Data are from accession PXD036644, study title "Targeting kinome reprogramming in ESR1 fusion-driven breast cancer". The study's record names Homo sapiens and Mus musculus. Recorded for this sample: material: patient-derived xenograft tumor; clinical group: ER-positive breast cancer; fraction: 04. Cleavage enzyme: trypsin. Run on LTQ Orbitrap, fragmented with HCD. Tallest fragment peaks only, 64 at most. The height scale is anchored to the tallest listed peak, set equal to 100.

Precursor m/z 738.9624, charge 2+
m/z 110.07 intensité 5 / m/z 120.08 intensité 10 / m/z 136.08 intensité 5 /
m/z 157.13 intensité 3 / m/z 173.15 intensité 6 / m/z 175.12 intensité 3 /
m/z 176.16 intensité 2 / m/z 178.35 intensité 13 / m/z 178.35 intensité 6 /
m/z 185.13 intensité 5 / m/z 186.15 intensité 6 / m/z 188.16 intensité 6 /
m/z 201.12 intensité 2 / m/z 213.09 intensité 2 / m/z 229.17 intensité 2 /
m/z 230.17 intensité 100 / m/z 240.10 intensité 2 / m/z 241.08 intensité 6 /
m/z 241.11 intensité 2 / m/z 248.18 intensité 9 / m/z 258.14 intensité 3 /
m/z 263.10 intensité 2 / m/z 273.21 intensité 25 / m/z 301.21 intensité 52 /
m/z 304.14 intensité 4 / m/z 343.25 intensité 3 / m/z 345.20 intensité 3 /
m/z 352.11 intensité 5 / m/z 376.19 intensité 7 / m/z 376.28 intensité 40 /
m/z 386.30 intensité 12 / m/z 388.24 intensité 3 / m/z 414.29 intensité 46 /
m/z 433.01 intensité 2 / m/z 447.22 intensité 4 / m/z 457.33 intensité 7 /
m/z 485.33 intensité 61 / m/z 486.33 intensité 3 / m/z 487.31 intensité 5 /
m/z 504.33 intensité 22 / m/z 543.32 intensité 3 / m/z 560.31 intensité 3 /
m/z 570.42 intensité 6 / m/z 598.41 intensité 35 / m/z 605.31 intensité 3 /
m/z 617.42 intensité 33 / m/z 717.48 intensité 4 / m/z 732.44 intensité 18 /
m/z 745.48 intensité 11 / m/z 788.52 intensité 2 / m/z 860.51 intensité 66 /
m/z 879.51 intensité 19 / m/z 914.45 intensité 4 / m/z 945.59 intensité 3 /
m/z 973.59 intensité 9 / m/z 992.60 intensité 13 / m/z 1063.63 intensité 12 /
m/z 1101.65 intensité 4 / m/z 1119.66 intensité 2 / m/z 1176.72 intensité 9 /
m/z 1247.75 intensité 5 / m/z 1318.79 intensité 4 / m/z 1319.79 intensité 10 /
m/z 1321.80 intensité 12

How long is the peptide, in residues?
Number of residues: 9.

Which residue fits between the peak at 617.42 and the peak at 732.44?
The interval measures 115.02 and matches aspartate (D), residue mass 115.03.

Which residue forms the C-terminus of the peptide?
Lysine, symbol K.

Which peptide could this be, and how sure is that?
(+229.16)-ALALFDIQK(+229.16)
Reliability: very strong

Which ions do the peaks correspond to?
230.17,whole tag
860.51,b6
485.33,b3
301.21,b1
414.29,b2
376.28,y1
598.41,b4
617.42,y3
273.21,a1
504.33,y2
879.51,y5
732.44,y4
992.60,y6
1063.63,y7
386.30,a2
745.48,b5
120.08,immonium F
973.59,b7
1176.72,y8
457.33,a3
376.19,internal LFD
570.42,a4
185.13,internal LA
487.31,y2-NH3
1101.65,b8
447.22,internal ALFD
717.48,a5
486.33,y2-H2O
157.13,internal LA-CO
945.59,a7
263.10,internal FD

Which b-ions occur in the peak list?
b1, b2, b3, b4, b5, b6, b7 and b8.

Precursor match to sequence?
Error in ppm: -1.0 (calculated m/z 738.9631).

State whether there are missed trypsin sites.
None present.